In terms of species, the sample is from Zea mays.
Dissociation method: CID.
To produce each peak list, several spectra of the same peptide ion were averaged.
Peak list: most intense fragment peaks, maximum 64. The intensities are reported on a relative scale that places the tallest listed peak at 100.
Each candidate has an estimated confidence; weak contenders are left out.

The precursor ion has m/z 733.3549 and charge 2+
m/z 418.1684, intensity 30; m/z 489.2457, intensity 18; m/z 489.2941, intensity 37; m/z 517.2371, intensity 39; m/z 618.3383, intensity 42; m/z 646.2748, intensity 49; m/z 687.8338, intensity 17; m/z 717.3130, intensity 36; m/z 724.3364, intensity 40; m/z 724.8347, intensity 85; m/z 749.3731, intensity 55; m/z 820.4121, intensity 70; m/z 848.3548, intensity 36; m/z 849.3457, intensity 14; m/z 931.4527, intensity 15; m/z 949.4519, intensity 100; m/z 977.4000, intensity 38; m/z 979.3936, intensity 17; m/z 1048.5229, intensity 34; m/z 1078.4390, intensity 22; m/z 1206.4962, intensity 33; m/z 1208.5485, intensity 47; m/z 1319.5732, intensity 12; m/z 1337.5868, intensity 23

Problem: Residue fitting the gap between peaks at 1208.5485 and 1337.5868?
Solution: The spacing of 129.0383 matches glutamate (E), whose residue mass is 129.0426.

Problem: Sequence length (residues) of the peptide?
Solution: Residue count: 12.

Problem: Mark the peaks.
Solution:
489.2941 y4
618.3383 y5 +E
749.3731 y6 +M
820.4121 y7 +A
949.4519 y8 +E
1048.5229 y9 +V
1208.5485 y10 +C(cam)
1337.5868 y11 +E
418.1684 b3 +KEC(cam)
517.2371 b4 +V
646.2748 b5 +E
717.3130 b6 +A
848.3548 b7 +M
977.4000 b8 +E
1078.4390 b9 +T
1206.4962 b10 +Q
1319.5732 b11 +L
931.4527 y8-H2O
489.2457 a4
724.3364 precursor-H2O(2+)
724.8347 precursor-NH3(2+)
849.3457 b7+i

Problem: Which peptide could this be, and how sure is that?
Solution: KEC(cam)VEAMETQLK (confident)

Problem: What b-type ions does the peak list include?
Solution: b3, b4, b5, b6, b7, b8, b9, b10 and b11.

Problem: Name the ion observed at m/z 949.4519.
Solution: The peak at m/z 949.4519 is the ion y8, which here means the last 8 residues (EAMETQLK), charge 1+.

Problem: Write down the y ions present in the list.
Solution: y4, y5, y6, y7, y8, y9, y10 and y11.